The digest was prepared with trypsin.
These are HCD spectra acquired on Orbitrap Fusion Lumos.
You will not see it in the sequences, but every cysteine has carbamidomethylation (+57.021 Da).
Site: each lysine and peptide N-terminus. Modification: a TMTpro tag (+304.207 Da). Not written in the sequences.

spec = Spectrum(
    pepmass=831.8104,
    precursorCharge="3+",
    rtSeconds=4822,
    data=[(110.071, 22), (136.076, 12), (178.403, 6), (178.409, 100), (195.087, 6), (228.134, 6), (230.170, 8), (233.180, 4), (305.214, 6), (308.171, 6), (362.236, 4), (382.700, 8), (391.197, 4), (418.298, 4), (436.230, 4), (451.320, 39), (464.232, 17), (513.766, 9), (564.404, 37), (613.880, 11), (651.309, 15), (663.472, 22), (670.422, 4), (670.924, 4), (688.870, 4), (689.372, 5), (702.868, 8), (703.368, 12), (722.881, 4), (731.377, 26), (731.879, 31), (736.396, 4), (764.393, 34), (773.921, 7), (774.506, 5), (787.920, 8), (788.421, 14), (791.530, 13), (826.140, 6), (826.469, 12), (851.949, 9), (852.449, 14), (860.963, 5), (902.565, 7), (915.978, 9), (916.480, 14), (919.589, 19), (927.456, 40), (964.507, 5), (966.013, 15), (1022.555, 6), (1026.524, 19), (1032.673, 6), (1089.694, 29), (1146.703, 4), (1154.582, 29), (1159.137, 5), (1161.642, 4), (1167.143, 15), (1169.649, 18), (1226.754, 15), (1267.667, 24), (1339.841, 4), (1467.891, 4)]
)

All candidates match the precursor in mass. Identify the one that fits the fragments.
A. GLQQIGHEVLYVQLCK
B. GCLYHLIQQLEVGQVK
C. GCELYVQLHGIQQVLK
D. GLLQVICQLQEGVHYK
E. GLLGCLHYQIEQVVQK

C fits best.

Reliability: 99%
Fragment ions: y1 +K 451.320; y2 +L 564.404; y3 +V 663.472; y4 +Q 791.530; y5 +Q 919.589; y6 +I 1032.673; y7 +G 1089.694; y8 +H 1226.754; y8^2 613.880; y9 +L 1339.841; y9^2 670.422; y10 +Q 1467.891; b1 +G 362.236; b3 +CE 651.309; b4 +L 764.393; b5 +Y 927.456; b6 +V 1026.524; b7 +Q 1154.582; b8 +L 1267.667; b9^2 +H 702.868; b10^2 +G 731.377; b11^2 +I 787.920; b12^2 +Q 851.949; b13^2 +Q 915.978; y4-NH3 774.506; y5-NH3 902.565; a4 736.396; p-NH3^3 826.140; internal-HG 195.087; internal-VQ 228.134; internal-LHG 308.171; internal-YVQ 391.197; internal-QLHG 436.230; H immonium 110.071; Y immonium 136.076; tag ion 305.214; y9^2 iso1 670.924; b9^2 iso1 703.368; b10^2 iso1 731.879; b11^2 iso1 788.421; p-NH3^3 iso1 826.469; b12^2 iso1 852.449; b13^2 iso1 916.480